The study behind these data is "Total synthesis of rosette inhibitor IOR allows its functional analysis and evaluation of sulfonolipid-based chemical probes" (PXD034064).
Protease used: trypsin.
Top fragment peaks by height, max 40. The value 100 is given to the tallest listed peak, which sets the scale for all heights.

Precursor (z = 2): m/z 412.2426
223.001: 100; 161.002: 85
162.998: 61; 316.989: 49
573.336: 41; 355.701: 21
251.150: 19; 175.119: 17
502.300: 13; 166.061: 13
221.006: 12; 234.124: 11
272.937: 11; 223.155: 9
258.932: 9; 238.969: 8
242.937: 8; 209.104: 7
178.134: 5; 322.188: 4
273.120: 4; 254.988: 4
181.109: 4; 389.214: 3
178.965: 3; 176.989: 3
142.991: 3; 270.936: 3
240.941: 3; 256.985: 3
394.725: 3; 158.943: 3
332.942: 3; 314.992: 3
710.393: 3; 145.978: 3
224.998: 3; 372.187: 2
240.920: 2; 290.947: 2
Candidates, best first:
1. LHALVDR (prob. 99%)
Modified residues: none; Elemental formula: C36H62N12O10; Error: -0.7 ppm; Organism: Salpingoeca rosetta; Precursor neutral mass: 822.471 Da
Labelled peaks:
223.001: 100 = n/a; 161.002: 85 = n/a
162.998: 61 = n/a; 316.989: 49 = n/a
573.336: 41 = y5; 355.701: 21 = y6²⁺
251.150: 19 = b2; 175.119: 17 = y1
502.300: 13 = y4; 166.061: 13 = n/a
221.006: 12 = n/a; 234.124: 11 = n/a
272.937: 11 = n/a; 223.155: 9 = a2
258.932: 9 = n/a; 238.969: 8 = n/a
242.937: 8 = n/a; 209.104: 7 = n/a
178.134: 5 = n/a; 322.188: 4 = b3
273.120: 4 = y2-NH3; 254.988: 4 = n/a
181.109: 4 = n/a; 389.214: 3 = y3
178.965: 3 = n/a; 176.989: 3 = n/a
142.991: 3 = n/a; 270.936: 3 = n/a
240.941: 3 = n/a; 256.985: 3 = n/a
394.725: 3 = n/a; 158.943: 3 = n/a
332.942: 3 = n/a; 314.992: 3 = n/a
710.393: 3 = y6; 145.978: 3 = n/a
224.998: 3 = n/a; 372.187: 2 = y3-NH3
240.920: 2 = n/a; 290.947: 2 = n/a